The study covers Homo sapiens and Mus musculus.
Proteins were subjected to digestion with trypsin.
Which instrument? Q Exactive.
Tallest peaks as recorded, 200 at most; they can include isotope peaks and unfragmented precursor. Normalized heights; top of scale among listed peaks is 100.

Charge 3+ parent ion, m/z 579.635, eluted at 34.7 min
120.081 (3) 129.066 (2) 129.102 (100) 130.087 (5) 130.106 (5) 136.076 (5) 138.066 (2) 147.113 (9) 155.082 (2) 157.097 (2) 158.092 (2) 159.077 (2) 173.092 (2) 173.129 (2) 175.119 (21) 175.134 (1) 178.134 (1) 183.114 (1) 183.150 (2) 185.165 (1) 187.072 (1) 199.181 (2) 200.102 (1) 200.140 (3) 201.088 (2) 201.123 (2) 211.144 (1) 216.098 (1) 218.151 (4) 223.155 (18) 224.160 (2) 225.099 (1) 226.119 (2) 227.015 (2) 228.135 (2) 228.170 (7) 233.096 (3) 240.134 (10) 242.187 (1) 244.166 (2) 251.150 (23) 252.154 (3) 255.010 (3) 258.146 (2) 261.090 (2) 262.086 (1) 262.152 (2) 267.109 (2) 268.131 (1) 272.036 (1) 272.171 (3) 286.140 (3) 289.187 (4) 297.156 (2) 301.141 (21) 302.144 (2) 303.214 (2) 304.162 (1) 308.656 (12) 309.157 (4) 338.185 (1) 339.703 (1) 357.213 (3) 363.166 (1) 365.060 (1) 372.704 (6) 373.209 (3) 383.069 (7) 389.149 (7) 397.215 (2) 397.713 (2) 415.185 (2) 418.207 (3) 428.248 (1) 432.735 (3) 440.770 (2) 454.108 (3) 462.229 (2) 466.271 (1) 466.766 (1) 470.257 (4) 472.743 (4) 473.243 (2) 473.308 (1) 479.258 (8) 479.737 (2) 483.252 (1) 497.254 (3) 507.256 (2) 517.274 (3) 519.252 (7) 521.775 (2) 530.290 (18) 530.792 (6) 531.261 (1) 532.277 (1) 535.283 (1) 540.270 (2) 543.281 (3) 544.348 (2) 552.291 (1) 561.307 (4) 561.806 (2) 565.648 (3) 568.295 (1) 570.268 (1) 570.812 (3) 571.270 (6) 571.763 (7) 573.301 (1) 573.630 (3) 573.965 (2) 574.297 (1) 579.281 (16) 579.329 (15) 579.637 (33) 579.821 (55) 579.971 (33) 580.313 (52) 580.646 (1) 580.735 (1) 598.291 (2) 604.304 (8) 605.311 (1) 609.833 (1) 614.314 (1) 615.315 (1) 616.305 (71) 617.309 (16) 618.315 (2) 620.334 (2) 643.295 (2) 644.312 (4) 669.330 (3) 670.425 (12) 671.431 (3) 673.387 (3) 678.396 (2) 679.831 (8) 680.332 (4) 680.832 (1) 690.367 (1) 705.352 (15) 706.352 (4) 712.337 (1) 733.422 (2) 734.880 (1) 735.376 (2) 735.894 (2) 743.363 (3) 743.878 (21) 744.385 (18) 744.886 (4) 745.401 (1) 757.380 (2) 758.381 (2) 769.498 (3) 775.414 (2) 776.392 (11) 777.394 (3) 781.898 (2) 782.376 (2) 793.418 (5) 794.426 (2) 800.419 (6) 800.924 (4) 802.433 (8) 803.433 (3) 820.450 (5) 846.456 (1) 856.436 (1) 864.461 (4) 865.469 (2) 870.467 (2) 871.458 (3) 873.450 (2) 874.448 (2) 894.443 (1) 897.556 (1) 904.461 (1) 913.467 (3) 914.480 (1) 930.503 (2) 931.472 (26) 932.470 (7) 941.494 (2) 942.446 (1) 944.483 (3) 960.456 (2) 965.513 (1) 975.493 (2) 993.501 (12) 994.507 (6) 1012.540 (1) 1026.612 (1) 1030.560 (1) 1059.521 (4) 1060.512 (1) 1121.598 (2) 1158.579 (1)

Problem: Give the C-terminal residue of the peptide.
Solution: That is arginine (R).

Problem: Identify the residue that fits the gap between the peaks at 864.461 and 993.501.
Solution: The gap equals 129.040 and corresponds to glutamate (E), which has a residue mass of 129.043.

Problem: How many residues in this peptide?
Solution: The peptide has 16 residues.

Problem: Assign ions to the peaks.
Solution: 175.12: y1 +R; 462.23: y4 +ATD; 519.25: y5 +G; 616.31: y6 +P; 308.66: y6++; 372.70: y7++ +K; 873.45: y8 +E; 944.48: y9 +A; 472.74: y9++; 1158.58: y11 +VD; 644.31: y12++ +E; 679.83: y13++ +A; 743.88: y14++ +K; 800.42: y15++ +L; 251.15: b2 +HL; 678.40: b6; 339.70: b6++; 793.42: b7 +D; 397.22: b7++; 864.46: b8 +A; 432.74: b8++; 993.50: b9 +E; 497.25: b9++; 1121.60: b10 +K; 561.31: b10++; 609.83: b11++ +P; 781.90: b15++; 158.09: y1-NH3; 598.29: y6-H2O; 734.88: y14-H2O++; 775.41: b7-H2O; 776.39: b7-NH3; 846.46: b8-H2O; 975.49: b9-H2O; 552.29: b10-H2O++; 223.16: a2; 573.63: p-H2O+++; 579.64: p+++; 129.07: internal GA; 155.08: internal PG; 159.08: internal DA-CO; 173.09: internal AT; 187.07: internal DA; 200.14: internal KA; 201.09: internal AE; 226.12: internal PGA; 240.13: internal EK-H2O; 242.19: internal LK; 258.15: internal EK; 286.14: internal VDA; 415.19: internal AEVD; 428.25: internal KAEV; 224.16: a2 isotope; 252.15: b2 isotope; 309.16: y6++ isotope; 373.21: y7++ isotope; 397.71: b7++ isotope; 473.24: y9++ isotope; 561.81: b10++ isotope; 573.97: p-H2O+++ isotope; 574.30: p-H2O+++ 2nd isotope; 579.97: p+++ isotope; 617.31: y6 isotope; 618.32: y6 2nd isotope; 680.33: y13++ isotope; 680.83: y13++ 2nd isotope; 735.38: y14-H2O++ isotope; 744.39: y14++ isotope; 744.89: y14++ 2nd isotope; 777.39: b7-NH3 isotope; 794.43: b7 isotope; 800.92: y15++ isotope; 865.47: b8 isotope; 874.45: y8 isotope; 994.51: b9 isotope

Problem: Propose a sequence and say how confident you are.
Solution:
  HLKAEVDAEKPGATDR (99%)
Apparently also in the isolation window: VKEEEAALAAK, 2+, precursor 579.82. Ions: 147.11: y1; 218.15: y2; 228.17: b2; 289.19: y3; 357.21: b3; 473.31: y5; 544.35: y6; 673.39: y7; 802.43: y8; 931.47: y9; 941.49: b9